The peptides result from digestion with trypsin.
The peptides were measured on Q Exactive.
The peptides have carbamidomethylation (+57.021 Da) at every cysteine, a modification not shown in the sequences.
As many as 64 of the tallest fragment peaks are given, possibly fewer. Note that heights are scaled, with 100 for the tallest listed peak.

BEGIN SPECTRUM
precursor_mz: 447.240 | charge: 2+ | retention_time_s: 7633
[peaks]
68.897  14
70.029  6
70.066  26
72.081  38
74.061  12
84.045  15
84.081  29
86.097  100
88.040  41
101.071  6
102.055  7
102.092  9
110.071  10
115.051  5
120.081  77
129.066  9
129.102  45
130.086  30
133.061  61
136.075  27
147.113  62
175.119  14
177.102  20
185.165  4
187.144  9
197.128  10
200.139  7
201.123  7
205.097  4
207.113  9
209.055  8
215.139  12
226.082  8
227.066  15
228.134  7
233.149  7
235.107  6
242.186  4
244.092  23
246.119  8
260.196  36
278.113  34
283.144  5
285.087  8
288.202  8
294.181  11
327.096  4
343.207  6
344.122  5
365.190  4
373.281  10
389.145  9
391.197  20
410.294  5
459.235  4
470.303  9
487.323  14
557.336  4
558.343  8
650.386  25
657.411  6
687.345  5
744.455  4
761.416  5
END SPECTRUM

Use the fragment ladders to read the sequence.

Converting the precursor at m/z 447.240 (2+) to neutral mass gives 892.465 Da.

y series | from C-terminus | start H2O + H+ (19.018):
y1 147.113: +128.095 = K
y2 260.196: +113.083 = L/I
y3 373.281: +113.085 = L/I
y4 487.323: +114.042 = N
y5 650.386: +163.063 = Y
The last y ion falls 243.09 short of MH+, which corresponds to tentatively D + Q, or E + N, or G + W, order unknown

From these steps alone: {243.09}YNLLK. Read L as L or I.

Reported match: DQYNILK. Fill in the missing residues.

- DQ: calculated 243.086, observed 243.09
Calculated mass 892.465 Da; observed 892.465 Da.

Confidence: 99%
Peak assignments: 84.045 -> Imm-Q-NH3, 84.081 -> Imm-K-NH3, 86.097 -> Imm-L/I, 88.040 -> a1, 101.071 -> Imm-Q, 129.102 -> y1-H2O, 130.086 -> y1-NH3, 136.075 -> Imm-Y, 147.113 -> y1, 226.082 -> b2-H2O, 227.066 -> b2-NH3, 242.186 -> y2-H2O, 244.092 -> b2, 260.196 -> y2, 373.281 -> y3, 389.145 -> b3-H2O, 391.197 -> internal YNI, 487.323 -> y4, 650.386 -> y5, 761.416 -> y6-NH3